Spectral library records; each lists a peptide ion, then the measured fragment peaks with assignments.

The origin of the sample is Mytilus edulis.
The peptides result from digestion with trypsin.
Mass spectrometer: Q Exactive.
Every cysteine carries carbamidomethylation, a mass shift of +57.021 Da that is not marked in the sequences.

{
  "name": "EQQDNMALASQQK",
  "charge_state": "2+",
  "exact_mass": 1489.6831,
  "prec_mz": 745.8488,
  "ms2": {"561.297": [1.000, "y5"], "490.259": [0.919, "y4"], "240.097": [0.816, "b2-H2O"], "674.380": [0.803, "y6"], "129.066": 0.618, "129.102": [0.491, "y1-H2O"], "728.260": [0.424, "b6-H2O"], "368.153": [0.380, "b3-H2O"], "1105.533": [0.373, "y10"], "876.463": [0.338, "y8"], "728.376": 0.337, "275.170": [0.318, "y2"], "990.495": [0.305, "y9"], "147.112": [0.269, "y1"], "415.216": 0.245, "1233.583": [0.235, "y11"], "386.204": [0.233, "y3-NH3"], "258.144": [0.232, "y2-NH3"], "597.223": [0.220, "b5-H2O"], "159.091": 0.198, "175.118": 0.195, "341.108": 0.194, "130.086": [0.192, "y1-NH3"], "216.098": [0.183, "int. SQ"], "257.123": [0.177, "int. QQ"], "1217.557": [0.176, "y11-NH3 M+1"], "258.106": [0.167, "b2"], "543.187": 0.160, "483.183": [0.156, "b4-H2O"], "1216.559": [0.144, "y11-NH3"], "212.102": 0.101, "358.134": [0.101, "int. QDN"], "201.123": 0.100, "240.133": 0.100, "711.237": 0.098, "372.165": 0.096, "223.069": 0.093, "608.285": [0.092, "y11-H2O^2"], "385.216": [0.087, "y3-H2O"], "241.081": [0.084, "b2-NH3"], "257.160": [0.081, "y2-H2O"], "147.076": 0.080, "727.398": 0.079, "799.301": [0.079, "b7-H2O"], "877.440": 0.079, "545.325": 0.078, "351.129": 0.078, "581.195": 0.078, "409.173": 0.077, "710.255": 0.076, "261.155": 0.074, "848.489": 0.073, "432.157": 0.073, "1088.487": 0.072, "147.059": 0.072, "195.075": 0.072, "450.199": 0.072, "316.155": 0.070, "287.135": [0.068, "int. ASQ"], "543.281": [0.067, "y5-H2O"], "580.202": 0.066, "244.091": [0.065, "int. QD"], "331.235": 0.064, "133.043": 0.061}
}
Estimated confidence: high

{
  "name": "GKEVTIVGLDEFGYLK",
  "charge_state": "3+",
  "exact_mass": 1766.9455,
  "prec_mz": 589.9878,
  "ms2": {"871.416": [1.000, "y7"], "1041.524": [0.847, "y9"], "628.361": [0.736, "b6"], "946.457": 0.714, "627.349": [0.645, "y5"], "129.102": [0.511, "y1-H2O"], "480.282": [0.485, "y4"], "260.196": [0.481, "y2"], "147.112": [0.458, "y1"], "756.384": [0.456, "y6"], "1093.518": 0.413, "136.075": [0.395, "imm. Y"], "131.081": 0.374, "611.358": 0.367, "159.076": 0.318, "143.117": [0.314, "int. GL-CO"], "641.317": 0.310, "610.354": [0.309, "b6-H2O"], "712.357": 0.304, "198.087": 0.295, "201.123": [0.286, "int. VT"], "498.269": [0.284, "b10-NH3^2"], "245.076": [0.271, "int. DE"], "141.065": 0.261, "130.086": [0.256, "y1-NH3"], "258.106": 0.254, "784.454": [0.254, "b8"], "710.422": 0.249, "859.427": 0.248, "368.161": [0.236, "int. FGY"], "860.408": 0.231, "127.086": 0.224, "186.123": [0.217, "b2"], "229.117": [0.216, "int. EV"], "515.282": [0.215, "b5"], "449.164": [0.211, "int. DEFG"], "414.233": [0.205, "b4"], "687.270": 0.200, "423.259": [0.193, "y3"], "834.340": 0.187, "246.089": 0.179, "294.180": 0.178, "171.112": [0.176, "int. GL"], "494.258": 0.172, "984.498": [0.171, "y8"], "600.369": [0.168, "a6"], "713.342": 0.166, "685.383": 0.157, "187.143": [0.157, "int. TI-CO"], "504.266": 0.156, "286.138": [0.154, "int. GLD"], "382.134": 0.153, "738.379": [0.152, "y6-H2O"], "959.445": 0.145, "727.430": [0.144, "b7"], "714.356": 0.140, "1322.640": 0.138, "215.138": [0.137, "int. TI"], "584.234": 0.136, "697.332": 0.136, "295.103": 0.133, "497.270": [0.132, "b5-H2O"], "749.415": 0.130, "253.092": 0.129}
}
Estimated confidence: high

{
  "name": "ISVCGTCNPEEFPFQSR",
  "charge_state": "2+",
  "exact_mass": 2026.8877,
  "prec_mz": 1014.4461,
  "ms2": {"1136.533": [1.000, "y9"], "634.327": [0.776, "y5"], "781.396": [0.396, "y6"], "1568.663": [0.394, "y13"], "1250.576": [0.315, "y10"], "1410.595": [0.286, "y11"], "910.438": [0.184, "y7"], "1196.681": 0.168, "1728.712": [0.162, "y14"], "1244.554": 0.158, "617.301": [0.122, "y5-NH3"], "601.311": 0.122, "529.297": 0.112, "262.150": [0.110, "y2"], "282.180": [0.107, "b3-H2O"], "1511.677": 0.099, "175.118": [0.072, "y1"], "892.440": 0.057, "319.106": [0.057, "int. CGT"], "662.291": 0.057, "301.094": [0.055, "int. CGT-H2O"], "1066.553": 0.053, "1246.542": 0.051, "782.388": 0.044, "1293.548": 0.043, "1081.530": 0.042, "390.208": [0.041, "y3"], "1473.084": 0.039, "1393.561": 0.039, "356.145": [0.036, "int. PEE"], "317.218": 0.034, "527.273": 0.033, "260.105": [0.033, "int. VC"], "199.105": 0.033, "373.184": [0.032, "y3-NH3"], "349.161": 0.032, "328.113": 0.031, "602.326": 0.030, "437.119": 0.029, "341.089": 0.029, "201.122": [0.028, "b2"], "229.718": 0.027, "147.112": 0.027, "345.714": 0.026, "311.298": 0.025, "183.113": [0.024, "b2-H2O"], "213.505": 0.023, "169.967": 0.022, "140.058": 0.016}
}
Estimated confidence: high

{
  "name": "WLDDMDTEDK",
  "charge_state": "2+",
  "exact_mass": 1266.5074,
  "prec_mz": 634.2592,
  "ms2": {"136.075": 1.000, "159.091": [0.540, "imm. W"], "120.080": 0.446, "968.347": [0.392, "y8"], "255.148": 0.341, "272.174": [0.314, "a2"], "270.108": 0.296, "129.102": [0.274, "y1-H2O"], "822.425": 0.274, "675.356": 0.244, "130.065": 0.201, "147.112": [0.185, "y1"], "175.118": 0.184, "200.142": 0.184, "512.294": 0.179, "110.071": 0.177, "1081.419": 0.168, "170.059": 0.155, "397.535": 0.151, "492.229": [0.149, "y4"], "262.139": [0.147, "y2"], "132.081": 0.143, "173.091": 0.139, "102.055": [0.135, "imm. E"], "399.210": 0.132, "595.798": 0.132, "187.086": 0.125, "397.868": 0.125, "341.184": 0.120, "853.317": [0.118, "y7"], "155.082": 0.117, "201.087": 0.117, "1093.540": 0.116, "738.295": [0.099, "y6"], "130.086": [0.090, "y1-NH3"], "922.497": 0.089, "607.252": [0.084, "y5"], "373.173": [0.084, "y3-H2O"], "283.142": 0.081, "101.071": 0.075, "682.335": 0.074, "173.128": 0.073, "547.772": 0.070, "921.495": 0.070, "187.107": 0.069, "127.086": 0.068, "516.241": 0.066, "805.930": 0.066, "369.176": 0.063, "201.123": 0.062, "183.075": 0.041, "398.166": 0.041, "104.052": [0.040, "imm. M"], "328.110": 0.039, "243.108": 0.036, "230.077": 0.036, "91.054": 0.035, "159.111": 0.035, "461.246": 0.035, "814.363": 0.035, "1037.507": 0.034, "216.096": 0.034, "227.152": 0.034, "185.091": 0.034}
}
Estimated confidence: high

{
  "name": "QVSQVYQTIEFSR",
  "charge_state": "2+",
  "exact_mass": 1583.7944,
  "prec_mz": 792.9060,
  "ms2": {"1043.514": [1.000, "y8"], "1357.670": [0.919, "y11"], "1198.586": 0.524, "777.422": 0.470, "200.139": [0.460, "a2"], "1142.577": [0.445, "y9"], "752.392": [0.392, "y6"], "1111.553": 0.354, "880.450": [0.342, "y7"], "183.112": 0.318, "159.091": 0.314, "216.097": [0.292, "int. SQ"], "129.102": 0.282, "783.903": [0.239, "parent-H2O^2"], "175.119": [0.236, "y1"], "136.075": [0.231, "imm. Y"], "182.128": 0.217, "538.261": [0.200, "y4"], "409.217": [0.183, "y3"], "1270.634": [0.173, "y10"], "297.154": [0.170, "b3-H2O"], "228.133": [0.162, "b2"], "147.112": 0.157, "315.165": [0.154, "b3"], "940.487": 0.145, "298.140": [0.145, "b3-NH3"], "992.508": 0.134, "215.138": [0.132, "int. TI"], "408.186": 0.129, "425.213": [0.125, "b4-H2O"], "407.225": 0.125, "863.425": [0.124, "y7-NH3"], "198.087": [0.121, "int. SQ-H2O"], "120.080": [0.080, "imm. F"], "210.122": [0.074, "b2-H2O"], "1054.515": 0.074, "129.065": 0.073, "404.223": 0.072, "110.071": 0.070, "944.455": 0.068, "919.483": 0.067, "426.198": [0.067, "b4-NH3"], "448.235": 0.063, "993.531": 0.062, "1026.485": [0.061, "y8-NH3"], "525.266": [0.058, "b5-NH3"], "1121.533": 0.057, "201.123": 0.056, "133.042": 0.056, "524.281": [0.056, "b5-H2O"], "651.343": [0.054, "y5"], "262.150": [0.053, "y2"], "218.149": 0.052, "130.086": 0.052, "774.898": 0.047, "292.128": [0.047, "int. YQ"], "815.396": [0.046, "b7-H2O"], "189.086": 0.045, "658.310": 0.042, "732.396": 0.041, "211.106": [0.040, "b2-NH3"], "197.129": [0.039, "int. TI-H2O"], "289.095": 0.037, "752.648": 0.037}
}
Estimated confidence: high

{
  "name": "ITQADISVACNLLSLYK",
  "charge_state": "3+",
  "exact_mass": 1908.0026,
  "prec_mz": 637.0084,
  "ms2": {"623.375": [1.000, "y5"], "1081.566": [0.941, "y9"], "510.289": [0.916, "y4"], "310.175": [0.813, "y2"], "1010.532": [0.804, "y8"], "529.258": [0.702, "b5"], "850.500": [0.676, "y7"], "136.076": [0.576, "imm. Y"], "711.369": [0.519, "b7-H2O"], "416.175": [0.444, "int. TQAD"], "939.520": 0.426, "598.282": 0.415, "147.112": [0.410, "y1"], "736.457": [0.408, "y6"], "201.122": [0.351, "int. IS"], "296.197": 0.309, "315.128": [0.307, "int. QAD"], "423.259": [0.305, "y3"], "230.113": [0.296, "int. TQ"], "511.299": 0.293, "275.080": [0.289, "int. CN"], "388.163": [0.281, "int. CNL"], "389.149": 0.272, "187.143": [0.270, "a2"], "729.375": [0.267, "b7"], "1064.545": [0.266, "y9-NH3"], "190.053": 0.250, "232.074": [0.245, "int. AC"], "1038.594": 0.236, "797.441": 0.231, "215.138": [0.156, "b2"], "133.043": [0.152, "imm. C(cam)"], "301.151": [0.147, "int. TQA"], "758.346": 0.138, "173.128": [0.128, "int. IS-CO"], "459.199": [0.120, "int. ACNL"], "993.516": 0.120, "383.189": 0.117, "325.185": [0.117, "b3-H2O"], "228.133": [0.114, "int. NL"], "697.356": 0.113, "143.117": 0.112, "642.343": [0.111, "b6"], "868.487": 0.108, "341.219": [0.106, "int. NLL"], "726.417": 0.105, "712.364": 0.100, "290.081": 0.100, "298.103": 0.098, "197.128": [0.096, "b2-H2O"], "343.195": [0.096, "b3"], "641.297": 0.091, "200.102": [0.090, "int. QA"], "183.112": [0.090, "int. IS-H2O"], "356.187": 0.089, "297.118": 0.087, "298.139": 0.087, "810.428": [0.087, "b8-H2O"], "872.456": 0.086, "683.817": 0.085, "1027.459": 0.083, "501.262": [0.082, "a5"], "258.144": [0.082, "int. SVA"], "346.115": [0.080, "int. ACN"]}
}
Estimated confidence: high